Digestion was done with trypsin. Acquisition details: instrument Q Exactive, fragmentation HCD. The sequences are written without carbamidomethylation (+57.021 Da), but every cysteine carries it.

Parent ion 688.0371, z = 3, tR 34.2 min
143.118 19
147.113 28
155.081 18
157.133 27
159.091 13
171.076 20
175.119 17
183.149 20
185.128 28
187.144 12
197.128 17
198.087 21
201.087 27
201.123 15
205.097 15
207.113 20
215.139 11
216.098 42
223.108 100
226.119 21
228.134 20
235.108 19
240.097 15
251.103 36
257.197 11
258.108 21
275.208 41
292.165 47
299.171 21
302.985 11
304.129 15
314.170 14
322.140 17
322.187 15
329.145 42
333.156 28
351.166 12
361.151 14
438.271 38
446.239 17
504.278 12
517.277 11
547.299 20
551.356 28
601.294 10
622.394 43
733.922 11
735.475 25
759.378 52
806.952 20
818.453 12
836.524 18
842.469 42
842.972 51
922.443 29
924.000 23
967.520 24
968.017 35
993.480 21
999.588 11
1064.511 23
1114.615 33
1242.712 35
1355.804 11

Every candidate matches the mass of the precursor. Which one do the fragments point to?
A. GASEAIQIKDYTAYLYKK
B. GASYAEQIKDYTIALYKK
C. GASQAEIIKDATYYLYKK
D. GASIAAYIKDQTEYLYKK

(B)

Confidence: high
Peak assignments:
ion	m/z
y1	147.113
y2	275.208
y3	438.271
y4	551.356
y5	622.394
y6	735.475
y7	836.524
y8	999.588
y9	1114.615
y10	1242.712
y11	1355.804
y13^2	806.952
y14^2	842.469
y15^2	924.000
y16^2	967.520
b3	216.098
y2-H2O	257.197
y12-NH3^2	733.922
b3-H2O	198.087
b4-H2O	361.151
int(ASY-H2O)	304.129
int(ASY)	322.140
int(AEQ)	329.145
y14^2 iso1	842.972
y16^2 iso1	968.017